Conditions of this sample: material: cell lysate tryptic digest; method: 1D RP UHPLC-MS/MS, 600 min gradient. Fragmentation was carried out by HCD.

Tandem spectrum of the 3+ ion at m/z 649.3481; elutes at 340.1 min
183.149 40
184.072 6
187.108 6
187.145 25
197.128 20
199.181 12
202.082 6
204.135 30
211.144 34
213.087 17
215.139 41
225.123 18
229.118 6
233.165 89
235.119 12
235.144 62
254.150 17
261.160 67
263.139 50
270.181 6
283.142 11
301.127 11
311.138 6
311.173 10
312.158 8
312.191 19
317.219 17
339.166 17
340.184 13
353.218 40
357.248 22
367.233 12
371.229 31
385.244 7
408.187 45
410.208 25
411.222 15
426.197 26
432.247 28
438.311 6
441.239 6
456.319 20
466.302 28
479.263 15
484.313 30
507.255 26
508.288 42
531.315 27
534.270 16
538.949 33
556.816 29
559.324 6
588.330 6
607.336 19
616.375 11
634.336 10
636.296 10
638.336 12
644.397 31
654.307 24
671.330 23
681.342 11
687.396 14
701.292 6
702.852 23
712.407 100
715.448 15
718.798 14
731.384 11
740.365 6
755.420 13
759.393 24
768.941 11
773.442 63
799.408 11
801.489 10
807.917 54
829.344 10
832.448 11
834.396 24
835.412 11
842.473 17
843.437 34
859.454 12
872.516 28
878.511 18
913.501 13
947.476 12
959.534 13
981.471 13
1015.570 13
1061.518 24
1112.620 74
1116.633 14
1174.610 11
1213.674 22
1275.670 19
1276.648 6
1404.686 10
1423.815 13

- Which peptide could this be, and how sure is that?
    LFAPLETLNLYHNC(cam)IK (prob. 0.99)

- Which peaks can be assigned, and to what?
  [(233.165, "a2"), (261.160, "b2"), (807.917, "y13^2+"), (843.437, "y14^2+"), (538.949, "y13^3+"), (759.393, "y12^2+"), (834.396, "y6"), (1061.518, "y8"), (654.307, "y5-17"), (671.330, "y5"), (702.852, "y11^2+"), (534.270, "y4"), (411.222, "APLE internal"), (340.184, "PLE internal"), (638.336, "y10^2+"), (947.476, "y7"), (799.408, "y13-17^2+"), (835.412, "b14-17^2+"), (1174.610, "y9"), (1404.686, "y11")]